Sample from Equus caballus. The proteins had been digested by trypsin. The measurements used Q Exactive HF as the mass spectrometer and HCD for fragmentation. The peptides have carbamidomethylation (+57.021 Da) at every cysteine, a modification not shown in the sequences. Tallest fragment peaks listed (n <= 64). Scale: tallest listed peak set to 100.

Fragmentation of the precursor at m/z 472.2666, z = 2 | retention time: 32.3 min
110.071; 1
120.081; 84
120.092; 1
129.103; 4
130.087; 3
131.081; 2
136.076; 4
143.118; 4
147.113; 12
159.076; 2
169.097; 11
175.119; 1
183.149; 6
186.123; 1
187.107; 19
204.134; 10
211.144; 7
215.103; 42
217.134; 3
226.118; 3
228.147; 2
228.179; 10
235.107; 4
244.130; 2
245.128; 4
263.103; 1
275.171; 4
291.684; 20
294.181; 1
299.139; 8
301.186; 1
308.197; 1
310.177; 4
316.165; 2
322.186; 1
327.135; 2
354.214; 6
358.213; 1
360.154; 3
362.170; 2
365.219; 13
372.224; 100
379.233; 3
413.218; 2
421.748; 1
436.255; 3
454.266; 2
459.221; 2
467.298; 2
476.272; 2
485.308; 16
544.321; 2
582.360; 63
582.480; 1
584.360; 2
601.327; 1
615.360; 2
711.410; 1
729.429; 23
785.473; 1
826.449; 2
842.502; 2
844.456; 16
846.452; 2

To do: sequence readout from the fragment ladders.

Precursor m/z 472.2666 at 2+ works out to 942.519 Da neutral mass.

y series, C-terminal end first, starting from the mass of water plus a proton (19.018):
y1 147.113: +128.095 = K
y2 204.134: +57.021 = G
y3 275.171: +71.037 = A
y4 372.224: +97.053 = P
y5 485.308: +113.084 = L/I
y6 582.360: +97.052 = P
y7 729.429: +147.069 = F
y8 844.456: +115.027 = D
Mass difference, last y ion to MH+: 99.07 = V

Start at 1.007 (a proton) and follow the b series from the N-terminus:
b2 215.103: +214.096 = a gap that fits D + V (order open)
b3 362.170: +147.067 = F
b4 459.221: +97.051 = P

Record: peptide VDFPLPAGK, matched; mass 942.517 Da, calculated. The mass differences alone cannot distinguish L from I.

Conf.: very high
Assignments:
- imm(F), 120.081
- y1-H2O, 129.103
- y1-NH3, 130.087
- y1, 147.113
- PA internal, 169.097
- PL-CO internal, 183.149
- y2-H2O, 186.123
- a2, 187.107
- y2, 204.134
- PL internal, 211.144
- b2, 215.103
- FP-CO internal, 217.134
- PAG internal, 226.118
- DF-CO internal, 235.107
- FP internal, 245.128
- DF internal, 263.103
- y3, 275.171
- y6^2, 291.684
- PLP internal, 308.197
- y4-H2O, 354.214
- FPL internal, 358.213
- DFP internal, 360.154
- b3, 362.170
- y7^2, 365.219
- y4, 372.224
- PLPA internal, 379.233
- PLPAG internal, 436.255
- b4, 459.221
- y5, 485.308
- y6, 582.360
- y7, 729.429
- y8-H2O, 826.449
- y8, 844.456